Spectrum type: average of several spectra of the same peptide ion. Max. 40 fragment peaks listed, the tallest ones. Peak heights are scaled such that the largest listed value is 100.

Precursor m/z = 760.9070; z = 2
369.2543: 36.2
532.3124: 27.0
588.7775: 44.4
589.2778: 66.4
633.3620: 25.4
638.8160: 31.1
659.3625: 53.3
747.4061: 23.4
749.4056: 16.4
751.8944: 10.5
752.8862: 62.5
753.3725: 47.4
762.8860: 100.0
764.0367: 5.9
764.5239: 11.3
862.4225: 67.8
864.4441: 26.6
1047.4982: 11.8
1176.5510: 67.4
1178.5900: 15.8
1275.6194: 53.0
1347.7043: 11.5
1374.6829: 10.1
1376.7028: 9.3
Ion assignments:
mz,ion
369.2543,b3
532.3124,b4
588.7775,b10(2+)
633.3620,b5
659.3625,y6
747.4061,b6
751.8944,prec-H2O(2+)
862.4225,b7
1047.4982,b9
1176.5510,b10
1275.6194,b11
1374.6829,b12
Proposed peptide: RLVYTNDQGEVVK
Posterior probability: 0.99
Not ruled out: n/a
Modifications: none
Intensity explained: 52%
Bond coverage: 9 of 12
Order taken from the database: R1-V3, Q8-G9

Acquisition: Material from Zea mays was analysed. For these spectra the fragmentation method was CID.